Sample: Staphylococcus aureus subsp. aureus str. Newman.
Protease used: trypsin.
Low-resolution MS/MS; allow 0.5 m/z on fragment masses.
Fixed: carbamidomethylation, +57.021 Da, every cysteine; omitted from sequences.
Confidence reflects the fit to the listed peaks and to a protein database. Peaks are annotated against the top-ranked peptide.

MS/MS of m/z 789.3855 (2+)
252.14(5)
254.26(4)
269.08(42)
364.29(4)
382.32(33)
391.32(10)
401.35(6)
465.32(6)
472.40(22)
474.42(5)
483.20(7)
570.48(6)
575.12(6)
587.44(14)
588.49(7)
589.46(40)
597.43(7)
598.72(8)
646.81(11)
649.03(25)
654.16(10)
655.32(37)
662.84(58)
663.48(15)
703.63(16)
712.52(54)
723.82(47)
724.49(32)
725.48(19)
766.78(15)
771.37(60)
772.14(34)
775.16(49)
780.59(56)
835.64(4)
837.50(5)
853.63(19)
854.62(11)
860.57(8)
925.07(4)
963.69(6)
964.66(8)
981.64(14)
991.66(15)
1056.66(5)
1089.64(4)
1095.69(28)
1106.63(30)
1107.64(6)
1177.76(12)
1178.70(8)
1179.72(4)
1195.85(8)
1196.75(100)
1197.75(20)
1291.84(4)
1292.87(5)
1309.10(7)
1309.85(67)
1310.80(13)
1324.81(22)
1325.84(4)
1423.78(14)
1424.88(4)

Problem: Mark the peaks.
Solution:
- y_2 +VK(+8.01), 254.26
- y_3 +F, 401.35
- y_4 +A, 472.40
- y_5 +D, 587.44
- y_6 +H, 724.49
- y_7 +E, 853.63
- y_8 +Q, 981.64
- y_9 +N, 1095.69
- y_10 +T, 1196.75
- y_11 +I, 1309.85
- y_11^2, 655.32
- y_12^2 +H, 723.82
- b_2 +MH, 269.08
- b_3 +I, 382.32
- b_5 +TN, 597.43
- b_8 +QEH, 991.66
- b_9 +D, 1106.63
- b_10 +A, 1177.76
- b_10^2, 589.46
- b_11 +F, 1324.81
- b_12 +V, 1423.78
- b_12^2, 712.52
- y_5-17, 570.48
- y_7-18, 835.64
- y_8-17, 964.66
- y_11-18, 1291.84
- y_11-17, 1292.87
- b_3-18, 364.29
- b_4-18, 465.32
- b_7-17, 837.50
- b_9-17, 1089.64
- b_12-18^2, 703.63
- parent-18^2, 780.59
- y_5 iso1, 588.49
- b_9 iso1, 1107.64
- y_10 iso1, 1197.75
- y_11 iso1, 1310.80
- b_11 iso1, 1325.84
- b_12 iso1, 1424.88

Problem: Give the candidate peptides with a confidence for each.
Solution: MHITNQEHDAFVK(+8.01) 99%

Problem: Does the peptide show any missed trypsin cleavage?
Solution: No, none.